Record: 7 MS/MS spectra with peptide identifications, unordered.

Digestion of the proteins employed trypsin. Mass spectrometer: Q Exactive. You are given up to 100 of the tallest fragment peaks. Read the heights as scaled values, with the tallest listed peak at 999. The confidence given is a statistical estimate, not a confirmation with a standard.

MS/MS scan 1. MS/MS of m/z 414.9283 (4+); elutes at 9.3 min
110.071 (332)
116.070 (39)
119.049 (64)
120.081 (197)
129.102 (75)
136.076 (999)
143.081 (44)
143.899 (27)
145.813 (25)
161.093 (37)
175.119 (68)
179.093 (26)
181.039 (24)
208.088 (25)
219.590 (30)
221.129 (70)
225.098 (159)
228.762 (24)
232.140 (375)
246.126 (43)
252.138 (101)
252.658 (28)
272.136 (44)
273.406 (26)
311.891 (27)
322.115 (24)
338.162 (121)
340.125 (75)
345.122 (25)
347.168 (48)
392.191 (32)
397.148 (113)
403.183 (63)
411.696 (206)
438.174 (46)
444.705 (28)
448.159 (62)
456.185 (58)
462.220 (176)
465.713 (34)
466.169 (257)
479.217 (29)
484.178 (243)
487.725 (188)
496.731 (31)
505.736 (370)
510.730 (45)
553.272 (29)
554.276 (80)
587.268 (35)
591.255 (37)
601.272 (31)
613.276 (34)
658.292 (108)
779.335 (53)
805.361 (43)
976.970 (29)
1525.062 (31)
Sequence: HSDGSYSTFGDRDGR
Confidence: high
Monoisotopic mass: 1655.6924 Da; Error: -5.0 ppm
Annotation: 110.071 = imm(H), 120.081 = imm(F), 136.076 = imm(Y), 175.119 = y1, 225.098 = b2, 232.140 = y2, 252.138 = y4(2+), 272.136 = internal DR, 322.115 = b3-18, 338.162 = y6(2+), 340.125 = b3, 347.168 = y3, 397.148 = b4, 403.183 = y7-17(2+), 411.696 = y7(2+), 456.185 = a5, 462.220 = y8(2+), 466.169 = b5-18, 484.178 = b5, 496.731 = y9-18(2+), 505.736 = y9(2+), 587.268 = y10(2+), 601.272 = y5-17, 658.292 = y6-17, 805.361 = y7-17

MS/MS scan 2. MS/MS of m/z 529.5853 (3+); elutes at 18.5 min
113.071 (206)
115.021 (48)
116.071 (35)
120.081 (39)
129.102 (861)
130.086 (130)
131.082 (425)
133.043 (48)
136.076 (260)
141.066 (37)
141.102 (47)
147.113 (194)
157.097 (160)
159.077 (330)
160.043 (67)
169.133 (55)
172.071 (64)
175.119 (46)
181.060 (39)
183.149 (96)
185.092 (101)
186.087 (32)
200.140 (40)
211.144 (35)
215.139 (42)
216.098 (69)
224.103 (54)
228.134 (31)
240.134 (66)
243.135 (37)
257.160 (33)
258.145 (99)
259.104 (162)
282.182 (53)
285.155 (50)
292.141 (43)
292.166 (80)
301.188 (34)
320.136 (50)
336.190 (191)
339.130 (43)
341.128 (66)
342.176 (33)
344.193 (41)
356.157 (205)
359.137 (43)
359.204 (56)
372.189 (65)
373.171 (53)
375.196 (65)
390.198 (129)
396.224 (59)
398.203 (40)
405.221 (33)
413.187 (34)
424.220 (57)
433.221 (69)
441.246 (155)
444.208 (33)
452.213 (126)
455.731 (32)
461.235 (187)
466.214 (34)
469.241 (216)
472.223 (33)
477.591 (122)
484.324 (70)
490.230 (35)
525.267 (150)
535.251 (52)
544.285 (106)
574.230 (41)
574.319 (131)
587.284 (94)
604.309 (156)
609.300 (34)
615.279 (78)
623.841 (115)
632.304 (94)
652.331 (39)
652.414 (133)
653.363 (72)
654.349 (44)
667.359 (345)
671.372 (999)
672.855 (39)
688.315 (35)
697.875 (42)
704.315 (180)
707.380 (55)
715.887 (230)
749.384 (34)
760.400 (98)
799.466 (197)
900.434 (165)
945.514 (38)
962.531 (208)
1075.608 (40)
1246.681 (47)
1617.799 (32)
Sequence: SQPTC(+57.02)LPVC(+57.02)GQPSR
Confidence: fairly high
Monoisotopic mass: 1585.7341 Da; Error: -0.0 ppm
Annotation: 133.043 = imm(C(cam)), 175.119 = y1, 216.098 = b2, 285.155 = a3, 342.176 = y3-17, 359.204 = y3, 544.285 = y5, 574.230 = b5, 587.284 = y10(2+), 704.315 = y6, 900.434 = y8

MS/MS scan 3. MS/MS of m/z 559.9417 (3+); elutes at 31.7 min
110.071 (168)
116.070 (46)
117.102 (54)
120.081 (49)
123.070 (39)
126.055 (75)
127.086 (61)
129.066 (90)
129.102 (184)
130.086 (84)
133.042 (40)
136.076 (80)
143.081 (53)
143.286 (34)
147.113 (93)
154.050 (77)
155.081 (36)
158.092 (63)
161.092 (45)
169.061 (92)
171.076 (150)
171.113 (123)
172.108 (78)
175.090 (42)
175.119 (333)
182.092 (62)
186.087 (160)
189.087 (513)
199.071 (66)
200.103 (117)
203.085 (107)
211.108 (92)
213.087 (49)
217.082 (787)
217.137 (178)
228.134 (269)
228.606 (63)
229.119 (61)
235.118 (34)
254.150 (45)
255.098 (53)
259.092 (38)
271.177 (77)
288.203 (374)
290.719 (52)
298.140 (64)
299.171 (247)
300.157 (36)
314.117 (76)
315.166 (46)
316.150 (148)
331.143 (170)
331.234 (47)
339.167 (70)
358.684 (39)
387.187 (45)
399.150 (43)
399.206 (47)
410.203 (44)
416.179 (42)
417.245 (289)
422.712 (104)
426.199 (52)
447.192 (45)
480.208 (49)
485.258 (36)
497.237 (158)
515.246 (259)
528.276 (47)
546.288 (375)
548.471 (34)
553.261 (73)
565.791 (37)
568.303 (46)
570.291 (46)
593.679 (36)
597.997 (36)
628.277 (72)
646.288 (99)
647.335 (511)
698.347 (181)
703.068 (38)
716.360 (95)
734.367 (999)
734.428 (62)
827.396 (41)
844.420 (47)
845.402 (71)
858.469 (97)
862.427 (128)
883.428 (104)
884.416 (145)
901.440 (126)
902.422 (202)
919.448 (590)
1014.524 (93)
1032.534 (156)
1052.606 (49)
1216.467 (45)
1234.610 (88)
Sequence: SEVQAMLGQSTEELR
Confidence: high
Monoisotopic mass: 1676.8039 Da; Error: -0.4 ppm
Annotation: 158.092 = y1-17, 171.113 = internal LG, 172.108 = internal QA-28, 175.090 = internal AM-28, 175.119 = y1, 186.087 = internal GQ, 189.087 = a2, 199.071 = b2-18, 200.103 = internal QA, 203.085 = internal AM, 211.108 = internal EV-18, 217.082 = b2, 228.134 = internal VQ, 229.119 = internal EV, 259.092 = internal EE, 271.177 = y2-17, 288.203 = y2, 298.140 = b3-18, 299.171 = internal VQA, 315.166 = y5-18(2+), 316.150 = b3, 331.143 = internal QAM, 358.684 = y6-18(2+), 417.245 = y3, 422.712 = y7-18(2+), 426.199 = b4-18, 497.237 = b5-18, 515.246 = b5, 528.276 = y4-18, 546.288 = y4, 628.277 = b6-18, 646.288 = b6, 647.335 = y5, 716.360 = y6-18, 734.367 = y6, 844.420 = y7-18, 845.402 = y7-17, 862.427 = y7, 901.440 = y8-18, 902.422 = y8-17, 919.448 = y8, 1014.524 = y9-18, 1032.534 = y9, 1234.610 = y11

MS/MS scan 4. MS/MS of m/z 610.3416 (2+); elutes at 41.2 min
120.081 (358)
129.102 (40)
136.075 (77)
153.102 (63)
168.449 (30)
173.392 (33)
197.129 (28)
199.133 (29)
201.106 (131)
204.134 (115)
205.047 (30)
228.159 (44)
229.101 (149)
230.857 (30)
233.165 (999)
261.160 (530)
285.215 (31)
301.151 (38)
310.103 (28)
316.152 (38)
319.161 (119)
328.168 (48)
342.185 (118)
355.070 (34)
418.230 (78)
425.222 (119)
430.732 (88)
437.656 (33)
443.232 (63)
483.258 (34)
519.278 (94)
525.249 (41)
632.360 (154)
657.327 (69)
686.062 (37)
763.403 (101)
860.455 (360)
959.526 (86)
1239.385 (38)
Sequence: FIVPMLTVDGK
Confidence: high
Monoisotopic mass: 1218.6682 Da; Error: +0.3 ppm
Annotation: 120.081 = imm(F), 129.102 = y1-18, 197.129 = internal VP, 201.106 = internal PM-28, 204.134 = y2, 229.101 = internal PM, 233.165 = a2, 261.160 = b2, 301.151 = y3-18, 316.152 = internal TVD, 319.161 = y3, 328.168 = internal VPM, 342.185 = internal PML, 418.230 = y4, 430.732 = y8(2+), 443.232 = internal PMLT, 519.278 = y5, 632.360 = y6, 657.327 = internal PMLTVD, 763.403 = y7, 860.455 = y8, 959.526 = y9

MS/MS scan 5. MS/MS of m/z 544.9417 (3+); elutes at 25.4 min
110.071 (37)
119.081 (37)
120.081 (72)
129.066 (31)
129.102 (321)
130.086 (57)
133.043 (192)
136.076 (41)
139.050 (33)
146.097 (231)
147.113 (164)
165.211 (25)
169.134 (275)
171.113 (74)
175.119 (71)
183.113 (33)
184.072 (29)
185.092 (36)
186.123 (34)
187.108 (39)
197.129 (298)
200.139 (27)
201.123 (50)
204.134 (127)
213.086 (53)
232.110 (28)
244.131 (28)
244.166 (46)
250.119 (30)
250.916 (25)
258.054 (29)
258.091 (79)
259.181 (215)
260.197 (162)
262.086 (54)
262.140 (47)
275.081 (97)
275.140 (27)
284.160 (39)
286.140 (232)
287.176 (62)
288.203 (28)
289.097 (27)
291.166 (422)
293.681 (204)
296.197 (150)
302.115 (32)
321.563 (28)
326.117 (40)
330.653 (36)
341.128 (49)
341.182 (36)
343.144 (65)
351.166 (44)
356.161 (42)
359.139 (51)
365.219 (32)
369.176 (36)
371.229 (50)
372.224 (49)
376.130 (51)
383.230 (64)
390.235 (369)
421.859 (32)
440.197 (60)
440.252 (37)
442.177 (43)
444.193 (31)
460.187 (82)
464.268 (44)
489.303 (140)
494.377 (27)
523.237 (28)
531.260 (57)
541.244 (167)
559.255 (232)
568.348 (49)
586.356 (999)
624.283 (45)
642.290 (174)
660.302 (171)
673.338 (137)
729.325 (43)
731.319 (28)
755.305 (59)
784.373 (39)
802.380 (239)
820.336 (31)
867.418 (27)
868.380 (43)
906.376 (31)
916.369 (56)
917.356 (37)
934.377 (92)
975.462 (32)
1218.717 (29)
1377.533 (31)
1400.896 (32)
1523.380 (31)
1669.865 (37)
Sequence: TPC(+57.02)TVTC(+57.02)NIPVVSGK
Confidence: high
Monoisotopic mass: 1631.8011 Da; Error: +1.3 ppm
Annotation: 129.102 = y1-18, 130.086 = y1-17, 133.043 = imm(C(cam)), 147.113 = y1, 169.134 = internal PV-28, 171.113 = a2, 183.113 = internal TV-18, 186.123 = y2-18, 187.108 = y2-17, 197.129 = internal PV, 201.123 = internal TV, 204.134 = y2, 244.131 = internal VSG, 258.091 = internal PC(+57.02), 262.086 = internal C(+57.02)T, 275.081 = internal C(+57.02)N, 291.166 = y3, 293.681 = y6(2+), 296.197 = internal PVV, 341.128 = b3-18, 359.139 = b3, 372.224 = y4-18, 376.130 = internal TC(+57.02)N, 383.230 = internal PVVS, 390.235 = y4, 440.252 = internal PVVSG, 442.177 = b4-18, 460.187 = b4, 489.303 = y5, 531.260 = a5, 541.244 = b5-18, 559.255 = b5, 568.348 = y6-18, 586.356 = y6, 642.290 = b6-18, 660.302 = b6, 820.336 = b7, 906.376 = a8, 916.369 = b8-18, 917.356 = b8-17, 934.377 = b8

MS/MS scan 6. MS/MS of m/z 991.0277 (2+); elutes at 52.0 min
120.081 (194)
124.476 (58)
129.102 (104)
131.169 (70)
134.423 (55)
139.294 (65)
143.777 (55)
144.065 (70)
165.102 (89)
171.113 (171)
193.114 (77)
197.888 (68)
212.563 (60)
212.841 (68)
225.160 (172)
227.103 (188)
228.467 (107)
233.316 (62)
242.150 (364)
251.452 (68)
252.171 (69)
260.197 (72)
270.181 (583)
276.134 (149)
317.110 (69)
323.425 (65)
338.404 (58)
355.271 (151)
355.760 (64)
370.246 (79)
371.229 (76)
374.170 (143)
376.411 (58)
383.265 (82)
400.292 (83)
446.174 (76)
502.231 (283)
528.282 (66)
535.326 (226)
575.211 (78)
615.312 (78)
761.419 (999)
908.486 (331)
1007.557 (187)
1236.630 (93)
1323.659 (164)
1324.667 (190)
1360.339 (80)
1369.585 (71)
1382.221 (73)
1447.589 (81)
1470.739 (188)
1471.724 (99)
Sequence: IGVLQFSNDVFPEFQLK
Confidence: high
Monoisotopic mass: 1980.0357 Da; Error: +2.6 ppm
Annotation: 120.081 = imm(F), 129.102 = y1-18, 171.113 = b2, 227.103 = internal PE, 242.150 = internal LQ, 252.171 = b3-18, 260.197 = y2, 270.181 = b3, 276.134 = internal QF, 317.110 = internal SND, 355.271 = a4, 370.246 = y3-18, 371.229 = y3-17, 374.170 = internal FPE, 383.265 = b4, 502.231 = internal PEFQ, 535.326 = y4, 615.312 = internal PEFQL, 761.419 = y6, 908.486 = y7, 1007.557 = y8, 1236.630 = y10, 1323.659 = y11, 1324.667 = y11 13C, 1470.739 = y12

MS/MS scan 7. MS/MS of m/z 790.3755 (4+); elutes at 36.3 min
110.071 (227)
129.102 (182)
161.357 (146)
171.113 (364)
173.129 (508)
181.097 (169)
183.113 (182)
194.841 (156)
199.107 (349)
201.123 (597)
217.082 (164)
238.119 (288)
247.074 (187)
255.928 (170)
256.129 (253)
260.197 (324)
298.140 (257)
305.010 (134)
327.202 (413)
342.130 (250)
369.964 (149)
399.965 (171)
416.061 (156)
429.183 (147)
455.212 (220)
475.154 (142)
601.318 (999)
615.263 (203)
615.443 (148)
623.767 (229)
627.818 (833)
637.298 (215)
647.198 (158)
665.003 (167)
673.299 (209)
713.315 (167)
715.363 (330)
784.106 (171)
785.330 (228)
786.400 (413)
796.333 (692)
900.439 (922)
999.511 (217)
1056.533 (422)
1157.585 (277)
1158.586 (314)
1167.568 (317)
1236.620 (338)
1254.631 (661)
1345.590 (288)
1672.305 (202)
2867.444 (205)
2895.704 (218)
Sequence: LSSEESSSGSSHAVMDISLPTGVNANPEDLK
Confidence: fairly high
Monoisotopic mass: 3157.4721 Da; Error: +0.2 ppm
Annotation: 110.071 = imm(H), 129.102 = y1-18, 171.113 = internal AV, 173.129 = a2, 181.097 = internal PT-18, 183.113 = b2-18, 199.107 = internal PT, 201.123 = b2, 217.082 = internal SE, 238.119 = internal PTG-18, 247.074 = internal MD, 256.129 = internal PTG, 260.197 = y2, 342.130 = internal PED, 455.212 = internal PEDL, 601.318 = y5, 615.263 = b6-18, 623.767 = b13(2+), 627.818 = y12(2+), 673.299 = b14(2+), 715.363 = y6, 786.400 = y7, 796.333 = b16(2+), 900.439 = y8, 999.511 = y9, 1056.533 = y10, 1157.585 = y11, 1158.586 = y11 13C, 1167.568 = y23-18(2+), 1236.620 = y12-18, 1254.631 = y12, 1345.590 = b14